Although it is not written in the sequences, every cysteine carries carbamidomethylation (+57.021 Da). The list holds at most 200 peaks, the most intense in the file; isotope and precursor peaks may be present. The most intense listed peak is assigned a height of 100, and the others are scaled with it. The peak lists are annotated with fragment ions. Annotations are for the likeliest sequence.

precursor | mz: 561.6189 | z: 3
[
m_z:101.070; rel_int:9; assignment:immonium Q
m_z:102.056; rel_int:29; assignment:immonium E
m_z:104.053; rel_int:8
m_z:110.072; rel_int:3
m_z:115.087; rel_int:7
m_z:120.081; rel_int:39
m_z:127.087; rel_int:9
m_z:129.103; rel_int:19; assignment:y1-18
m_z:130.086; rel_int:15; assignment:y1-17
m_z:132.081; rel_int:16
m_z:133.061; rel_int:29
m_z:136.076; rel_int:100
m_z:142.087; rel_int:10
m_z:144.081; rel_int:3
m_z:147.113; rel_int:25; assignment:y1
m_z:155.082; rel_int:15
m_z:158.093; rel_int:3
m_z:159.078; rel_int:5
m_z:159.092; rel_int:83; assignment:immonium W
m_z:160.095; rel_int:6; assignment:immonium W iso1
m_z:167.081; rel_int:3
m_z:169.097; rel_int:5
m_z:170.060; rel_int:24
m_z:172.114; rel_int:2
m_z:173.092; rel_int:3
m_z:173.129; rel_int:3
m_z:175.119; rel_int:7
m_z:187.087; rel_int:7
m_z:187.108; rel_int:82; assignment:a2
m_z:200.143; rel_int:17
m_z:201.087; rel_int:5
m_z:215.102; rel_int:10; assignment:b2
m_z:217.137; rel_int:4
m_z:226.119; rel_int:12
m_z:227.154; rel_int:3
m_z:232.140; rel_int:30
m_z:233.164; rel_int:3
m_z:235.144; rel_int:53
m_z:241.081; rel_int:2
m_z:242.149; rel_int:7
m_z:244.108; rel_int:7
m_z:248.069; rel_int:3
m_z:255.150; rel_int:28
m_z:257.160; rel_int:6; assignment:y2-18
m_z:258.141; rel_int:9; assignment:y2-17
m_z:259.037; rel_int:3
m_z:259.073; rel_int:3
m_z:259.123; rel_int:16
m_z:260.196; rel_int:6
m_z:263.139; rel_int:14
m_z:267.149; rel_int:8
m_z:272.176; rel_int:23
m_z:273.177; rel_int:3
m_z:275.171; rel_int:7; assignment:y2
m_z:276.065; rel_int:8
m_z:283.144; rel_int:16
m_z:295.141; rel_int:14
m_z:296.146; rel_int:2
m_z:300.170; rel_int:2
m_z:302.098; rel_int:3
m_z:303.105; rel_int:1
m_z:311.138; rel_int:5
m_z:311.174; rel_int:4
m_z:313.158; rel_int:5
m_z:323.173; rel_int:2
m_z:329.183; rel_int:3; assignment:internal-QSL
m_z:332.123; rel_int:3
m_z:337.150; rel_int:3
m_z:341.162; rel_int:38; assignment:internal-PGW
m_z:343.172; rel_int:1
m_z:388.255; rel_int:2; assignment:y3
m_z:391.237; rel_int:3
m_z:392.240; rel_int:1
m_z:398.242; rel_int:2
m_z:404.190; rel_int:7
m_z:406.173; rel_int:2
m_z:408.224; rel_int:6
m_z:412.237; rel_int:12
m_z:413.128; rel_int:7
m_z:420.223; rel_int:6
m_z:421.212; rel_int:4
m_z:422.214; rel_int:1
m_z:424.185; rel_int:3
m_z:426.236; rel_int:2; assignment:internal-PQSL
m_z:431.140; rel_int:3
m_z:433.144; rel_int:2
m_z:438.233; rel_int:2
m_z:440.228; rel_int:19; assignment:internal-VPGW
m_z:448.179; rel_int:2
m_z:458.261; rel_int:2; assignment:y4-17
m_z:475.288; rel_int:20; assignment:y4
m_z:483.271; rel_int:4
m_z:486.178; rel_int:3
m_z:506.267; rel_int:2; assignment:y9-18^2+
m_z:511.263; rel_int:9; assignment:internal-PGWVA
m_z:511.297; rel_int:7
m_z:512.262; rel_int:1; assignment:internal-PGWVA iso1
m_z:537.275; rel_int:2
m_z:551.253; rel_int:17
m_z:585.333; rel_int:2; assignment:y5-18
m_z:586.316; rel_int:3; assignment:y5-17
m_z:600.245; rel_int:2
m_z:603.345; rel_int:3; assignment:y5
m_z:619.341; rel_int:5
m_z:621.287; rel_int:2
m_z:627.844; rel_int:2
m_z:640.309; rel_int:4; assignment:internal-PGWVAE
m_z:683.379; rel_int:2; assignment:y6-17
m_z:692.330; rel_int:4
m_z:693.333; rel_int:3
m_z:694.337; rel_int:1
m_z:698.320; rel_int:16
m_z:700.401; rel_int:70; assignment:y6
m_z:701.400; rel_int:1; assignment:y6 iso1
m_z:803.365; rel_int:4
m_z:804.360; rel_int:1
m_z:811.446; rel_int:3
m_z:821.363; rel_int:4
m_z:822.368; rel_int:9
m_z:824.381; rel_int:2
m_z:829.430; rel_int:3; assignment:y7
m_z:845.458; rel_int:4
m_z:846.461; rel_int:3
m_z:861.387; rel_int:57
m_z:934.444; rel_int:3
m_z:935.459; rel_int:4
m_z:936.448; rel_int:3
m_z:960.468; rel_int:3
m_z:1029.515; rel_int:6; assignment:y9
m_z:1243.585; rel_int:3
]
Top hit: DVPGWVAEEPQSLQK
Confidence: 0.99
PTMs: none | Chemical formula: C75H115N19O25 | Theoretical neutral mass: 1681.8312 Da | Bonds covered: 9 of 14 | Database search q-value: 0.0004 | Protein match: Lipoprotein (TPE_2711, S6A292) | Observed mass: 1681.835 Da
Looks chimeric with: YVYFFGDGR, 2+, precursor 562.27. Ions: 175.119 [y1], 232.140 [y2], 263.139 [b2], 404.190 [y4], 551.253 [y5], 698.320 [y6], 861.387 [y7]

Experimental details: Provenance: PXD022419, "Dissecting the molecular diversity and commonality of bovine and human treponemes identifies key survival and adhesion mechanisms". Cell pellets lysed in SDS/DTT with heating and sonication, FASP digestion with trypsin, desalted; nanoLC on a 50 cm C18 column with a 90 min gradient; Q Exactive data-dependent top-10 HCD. Conditions of this sample: organism: Treponema pedis; material: cell pellet. Peptides were generated by digestion with trypsin. The instrument in this experiment was Q Exactive.